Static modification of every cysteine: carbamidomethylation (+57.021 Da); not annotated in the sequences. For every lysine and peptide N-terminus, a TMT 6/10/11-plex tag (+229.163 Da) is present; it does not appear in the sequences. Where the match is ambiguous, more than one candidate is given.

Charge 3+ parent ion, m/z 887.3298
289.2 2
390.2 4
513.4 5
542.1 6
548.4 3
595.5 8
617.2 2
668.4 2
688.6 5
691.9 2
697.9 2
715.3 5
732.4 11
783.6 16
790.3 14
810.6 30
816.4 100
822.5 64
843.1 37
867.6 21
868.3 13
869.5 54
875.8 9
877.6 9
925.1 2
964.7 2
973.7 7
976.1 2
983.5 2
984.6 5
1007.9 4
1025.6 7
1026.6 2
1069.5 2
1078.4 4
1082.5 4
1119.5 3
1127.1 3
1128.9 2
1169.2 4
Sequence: HLDGEEDGSS[Phospho]DQS[Phospho]QAS[Phospho]GTTGGR
Posterior probability: 0.55
Alternative assignments: HLDGEEDGS[Phospho]SDQS[Phospho]QAS[Phospho]GTTGGR - 0.35
Protein match: Melanoma-associated antigen D2 (MAGED2, Q9UNF1) | Position in protein: 182-203 | Observed mass: 2658.968 Da
Assigned peaks for the leading candidate:
ion	m/z
y3	289.2
y4	390.2
b7^2	513.4
y6	548.4
b3	595.5
y7-H3PO4	617.2
y8-H3PO4	688.6
y7	715.3
y9-H3PO4	816.4
y16-NH3^2	867.6
y16^2	875.8
y10-H3PO4	983.5
y19-H3PO4^2	984.6
b16-H3PO4^2	1007.9
b7	1025.6
b7 13C	1026.6
b8	1082.5
b18-H2O^2	1127.1

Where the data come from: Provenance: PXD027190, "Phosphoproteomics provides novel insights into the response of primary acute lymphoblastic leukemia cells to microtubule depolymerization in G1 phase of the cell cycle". Source species: Homo sapiens. Sample details: strain: ALL-5 primary acute lymphoblastic leukemia cells; material: cells (G1 phase, elutriated); health: acute lymphoblastic leukemia; medium: Iscove's Modified Dulbecco's Medium with supplements; extract: phosphopeptide enriched (TiO2 and Fe-NTA). Digestion of the proteins employed trypsin. Acquisition was done on Orbitrap Fusion Lumos. Expect fragment mass errors of up to 0.5 m/z.